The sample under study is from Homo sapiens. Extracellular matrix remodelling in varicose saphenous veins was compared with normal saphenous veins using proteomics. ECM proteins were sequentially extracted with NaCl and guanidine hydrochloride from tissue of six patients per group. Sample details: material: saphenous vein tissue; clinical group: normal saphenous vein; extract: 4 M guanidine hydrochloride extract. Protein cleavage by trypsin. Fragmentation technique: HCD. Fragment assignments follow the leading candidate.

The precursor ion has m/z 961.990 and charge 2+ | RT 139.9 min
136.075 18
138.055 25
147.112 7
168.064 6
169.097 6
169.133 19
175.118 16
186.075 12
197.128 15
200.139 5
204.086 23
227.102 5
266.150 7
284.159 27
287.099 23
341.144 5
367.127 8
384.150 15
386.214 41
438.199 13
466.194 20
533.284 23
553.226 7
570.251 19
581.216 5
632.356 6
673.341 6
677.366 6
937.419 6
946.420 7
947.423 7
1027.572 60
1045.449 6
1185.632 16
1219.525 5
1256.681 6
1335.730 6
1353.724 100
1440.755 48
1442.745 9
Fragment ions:
1353.724,y(14)
1027.572,y(10)
1440.755,y(15)
386.214,y(4)
284.159,int. PVS
287.099,b(3)
533.284,y(5)
466.194,b(5)-NH3
570.251,b(6)
169.133,int. PV-CO
175.118,y(1)
1185.632,y(12)
384.150,b(4)
197.128,int. PV
367.127,b(4)-NH3
553.226,b(6)-NH3
266.150,int. PVS-H2O
1256.681,y(13)
632.356,y(6)
677.366,y(14)++
169.097,int. PA
Sequences that fit: {"DGNPVSPAGTPGLQVFPGGR": "secure, 99%"}
Mods: none | Elemental formula: C84H131N25O27 | Calculated monoisotopic mass: 1921.9646 Da | Source protein: Hemicentin-2 (HMCN2, Q8NDA2) | Organism: Homo sapiens